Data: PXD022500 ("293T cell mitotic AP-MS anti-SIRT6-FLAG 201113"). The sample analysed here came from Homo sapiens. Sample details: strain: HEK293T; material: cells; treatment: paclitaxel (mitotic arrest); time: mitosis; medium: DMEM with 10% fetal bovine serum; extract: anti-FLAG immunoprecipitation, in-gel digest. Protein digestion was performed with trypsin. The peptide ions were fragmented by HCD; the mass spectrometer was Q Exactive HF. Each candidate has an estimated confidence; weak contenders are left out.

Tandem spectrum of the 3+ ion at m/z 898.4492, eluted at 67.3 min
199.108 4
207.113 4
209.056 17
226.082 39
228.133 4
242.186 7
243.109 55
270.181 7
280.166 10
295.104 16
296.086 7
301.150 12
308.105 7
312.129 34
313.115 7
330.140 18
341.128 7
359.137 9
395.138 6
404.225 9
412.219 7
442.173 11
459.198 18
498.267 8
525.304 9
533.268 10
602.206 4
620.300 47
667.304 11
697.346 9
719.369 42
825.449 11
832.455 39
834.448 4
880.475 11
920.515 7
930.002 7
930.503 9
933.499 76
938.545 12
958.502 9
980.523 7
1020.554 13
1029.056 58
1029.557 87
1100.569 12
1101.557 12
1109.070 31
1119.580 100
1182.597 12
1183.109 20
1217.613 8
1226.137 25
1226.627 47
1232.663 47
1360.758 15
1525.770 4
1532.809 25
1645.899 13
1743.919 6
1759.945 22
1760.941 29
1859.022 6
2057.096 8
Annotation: 404.225 is y3, 533.268 is y4, 620.300 is y5, 719.369 is y6, 832.455 is y7, 933.499 is y8, 1119.580 is y9, 1232.663 is y10, 1360.758 is y11, 1532.809 is y12, 1645.899 is y13, 1759.945 is y14, 880.475 is y14^2, 1859.022 is y15, 930.002 is y15^2, 980.523 is y16^2, 2057.096 is y17, 1029.056 is y17^2, 1109.070 is y18^2, 1182.597 is y19^2, 243.109 is b2, 330.140 is b3, 1101.557 is y9-H2O, 1217.613 is y20-NH3^2, 226.082 is b2-NH3, 312.129 is b3-H2O, 313.115 is b3-NH3, 459.198 is b4-H2O, 199.108 is PT internal, 228.133 is NL internal, 242.186 is KL internal, 301.150 is D(+57.02)K internal, 308.105 is FC(+57.02) internal, 341.128 is C(+57.02)PT-H2O internal, 359.137 is C(+57.02)PT internal, 395.138 is SFC(+57.02) internal, 412.219 is PTVN internal, 525.304 is PTVNL internal, 930.503 is y15^2 13C, 1029.557 is y17^2 13C, 1760.941 is y14 13C
Call: NQSFC(+57.02)PTVNLD(+57.02)KLWTLVSEQTR (favoured); NQSFC(+57.02)PTVNLDK(+57.02)LWTLVSEQTR (outside chance)
Localization is not certain.
Protein match: Large ribosomal subunit protein uL15 (RPL27A, P46776)
Position in protein: 66-87
Organism: Homo sapiens
Observed mass: 2692.326 Da